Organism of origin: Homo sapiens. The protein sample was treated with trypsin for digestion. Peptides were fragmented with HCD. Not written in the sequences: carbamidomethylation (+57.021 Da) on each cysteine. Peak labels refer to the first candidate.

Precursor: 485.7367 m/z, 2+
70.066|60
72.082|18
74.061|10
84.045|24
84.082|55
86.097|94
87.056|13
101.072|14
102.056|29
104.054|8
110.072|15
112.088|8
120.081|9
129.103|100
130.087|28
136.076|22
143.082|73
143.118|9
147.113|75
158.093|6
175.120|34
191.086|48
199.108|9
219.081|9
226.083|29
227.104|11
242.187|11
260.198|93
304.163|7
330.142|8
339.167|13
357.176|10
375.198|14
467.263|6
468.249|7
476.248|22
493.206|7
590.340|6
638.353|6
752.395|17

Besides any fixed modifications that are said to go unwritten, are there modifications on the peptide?
No, none.

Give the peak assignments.
y(1)-H2O+ (129.10) | imm L/I (86.10) | y(2)+ (260.20) | y(1)+ (147.11) | imm K-NH3 (84.08) | a(2)+ (191.09) | y(1)-NH3+ (130.09) | imm Q-NH3 (84.05) | imm Y (136.08) | y(6)+ (752.40) | imm Q (101.07) | imm N (87.06) | y(2)-H2O+ (242.19) | b(2)+ (219.08) | NSQ internal (330.14) | imm M (104.05) | NSQY internal (493.21) | y(5)+ (638.35)

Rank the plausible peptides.
SMNSQYLK
How sure: very strong

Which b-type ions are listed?
b2.

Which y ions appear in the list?
y1, y2, y5 and y6.

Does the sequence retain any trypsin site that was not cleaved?
No.